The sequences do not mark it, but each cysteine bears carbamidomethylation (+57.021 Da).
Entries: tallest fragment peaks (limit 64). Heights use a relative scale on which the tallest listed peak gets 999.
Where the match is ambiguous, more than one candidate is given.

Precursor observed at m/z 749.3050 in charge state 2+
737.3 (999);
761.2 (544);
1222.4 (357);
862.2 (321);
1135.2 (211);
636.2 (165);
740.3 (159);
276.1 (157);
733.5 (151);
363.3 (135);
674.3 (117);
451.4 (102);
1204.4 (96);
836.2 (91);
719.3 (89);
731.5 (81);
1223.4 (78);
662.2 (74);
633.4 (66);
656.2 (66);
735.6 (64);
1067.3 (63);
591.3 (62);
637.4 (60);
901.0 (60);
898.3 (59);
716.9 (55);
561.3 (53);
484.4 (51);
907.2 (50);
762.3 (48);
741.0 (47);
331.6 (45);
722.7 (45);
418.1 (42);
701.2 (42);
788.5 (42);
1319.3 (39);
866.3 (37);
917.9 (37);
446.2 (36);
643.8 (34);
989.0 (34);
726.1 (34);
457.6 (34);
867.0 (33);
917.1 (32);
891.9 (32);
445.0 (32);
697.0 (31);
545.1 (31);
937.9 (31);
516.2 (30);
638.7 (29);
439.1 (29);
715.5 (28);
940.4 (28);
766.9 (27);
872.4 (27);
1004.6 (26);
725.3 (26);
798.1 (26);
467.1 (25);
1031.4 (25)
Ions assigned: y2 +PC at 276.1 | y3 +S at 363.3 | y5 +CL at 636.2 | y6 +T at 737.3 | y7 +V at 836.2 | y8 +A at 907.2 | y9 +C at 1067.3 | b5 at 591.3 | b6 +A at 662.2 | b7 +V at 761.2 | b8 +T at 862.2 | b10 +CL at 1135.2 | b11 +S at 1222.4 | y6-H2O at 719.3 | b11-H2O at 1204.4 | p-H2O++ at 740.3 | y5 isotope at 637.4 | b7 isotope at 762.3 | b11 isotope at 1223.4
Candidate: TDDVCAVTCLSPC
Match probability: 0.99
Molecular formula: C58H96N16O24S3; Precursor error: +0.6 ppm; Share of listed intensity explained: 65%; Cleavages seen: 7 of 12; Source protein: Spider venom protein (NPIL_275751, A0A8X6U5C5); Residues: 245-257; Protein's organism: Nephila pilipes; Measured neutral mass: 1496.595 Da; Cleavage: one end was not made by the enzyme

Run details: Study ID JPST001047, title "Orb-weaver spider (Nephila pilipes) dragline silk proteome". This one is from Nephila pilipes. Conditions of this sample: material: dragline silk. Proteins were cut into peptides with trypsin. Analysis was carried out on LTQ Orbitrap. The fragment scans are low resolution (about ±0.5 m/z).